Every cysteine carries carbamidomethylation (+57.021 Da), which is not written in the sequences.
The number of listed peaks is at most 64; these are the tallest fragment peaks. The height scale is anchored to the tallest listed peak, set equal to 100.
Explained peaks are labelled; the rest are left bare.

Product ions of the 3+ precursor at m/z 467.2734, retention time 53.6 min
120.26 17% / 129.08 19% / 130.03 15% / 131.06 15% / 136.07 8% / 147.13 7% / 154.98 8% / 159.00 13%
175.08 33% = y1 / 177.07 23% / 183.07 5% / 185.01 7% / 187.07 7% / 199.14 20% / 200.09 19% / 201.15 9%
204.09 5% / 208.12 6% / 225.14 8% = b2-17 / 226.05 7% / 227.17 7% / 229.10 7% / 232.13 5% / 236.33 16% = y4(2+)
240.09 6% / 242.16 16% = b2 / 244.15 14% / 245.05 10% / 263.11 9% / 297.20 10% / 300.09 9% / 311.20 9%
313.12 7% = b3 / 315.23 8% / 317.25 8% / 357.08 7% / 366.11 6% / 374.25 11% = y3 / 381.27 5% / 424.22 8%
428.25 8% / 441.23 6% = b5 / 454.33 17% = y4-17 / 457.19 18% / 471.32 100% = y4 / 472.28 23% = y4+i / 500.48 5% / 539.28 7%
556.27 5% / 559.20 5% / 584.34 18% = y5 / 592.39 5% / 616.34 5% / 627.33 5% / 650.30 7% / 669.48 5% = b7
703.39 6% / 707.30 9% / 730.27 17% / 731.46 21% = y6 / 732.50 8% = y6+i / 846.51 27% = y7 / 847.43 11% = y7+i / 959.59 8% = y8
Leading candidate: IQAGALDFIPAKR (confidence 99%)
Elemental formula: C64H106N18O17; Calculated mass: 1398.7983 Da; Mass error: +0.0 ppm; Intensity explained: 43%; Measured neutral mass: 1398.798 Da

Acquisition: Material from Mycolicibacterium smegmatis was analysed. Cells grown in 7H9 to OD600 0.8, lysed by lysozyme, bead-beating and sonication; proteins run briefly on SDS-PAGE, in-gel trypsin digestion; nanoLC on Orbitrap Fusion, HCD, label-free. Conditions of this sample: material: whole cells; medium: Middlebrook 7H9; time: mid-exponential phase (OD600 0.8); genotype: nagA deletion mutant. Digestion: trypsin. The instrument was Orbitrap Fusion. Fragment m/z values are accurate only to about 0.5.